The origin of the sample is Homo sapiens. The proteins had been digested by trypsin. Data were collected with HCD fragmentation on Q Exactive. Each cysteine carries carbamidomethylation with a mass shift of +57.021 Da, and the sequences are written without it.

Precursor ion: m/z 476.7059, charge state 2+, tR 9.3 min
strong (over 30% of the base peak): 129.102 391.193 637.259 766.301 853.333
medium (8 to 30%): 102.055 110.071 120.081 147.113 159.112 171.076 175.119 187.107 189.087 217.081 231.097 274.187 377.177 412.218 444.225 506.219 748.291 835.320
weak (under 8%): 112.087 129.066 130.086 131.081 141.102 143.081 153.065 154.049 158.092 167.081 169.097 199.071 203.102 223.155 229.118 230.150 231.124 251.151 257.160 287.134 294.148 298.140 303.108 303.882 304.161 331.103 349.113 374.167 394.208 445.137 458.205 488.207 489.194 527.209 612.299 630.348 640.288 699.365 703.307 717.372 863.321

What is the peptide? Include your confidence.
* VSEMDSER [99%]

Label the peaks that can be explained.
853.33 y_7+, 766.30 y_6+, 637.26 y_5+, 391.19 y_3+, 506.22 y_4+, 175.12 y_1+, 159.11 a_2+, 187.11 b_2+, 189.09 int SE-CO, 102.06 imm. E, 217.08 int SE, 748.29 y_6-H2O+, 835.32 y_7-H2O+, 199.07 int SE-H2O, 298.14 b_3-H2O+, 169.10 b_2-H2O+, 304.16 y_2+, 488.21 y_4-H2O+, 489.19 y_4-NH3+, 158.09 y_1-NH3+, 374.17 y_3-NH3+, 112.09 imm. R-NH3, 287.13 y_2-NH3+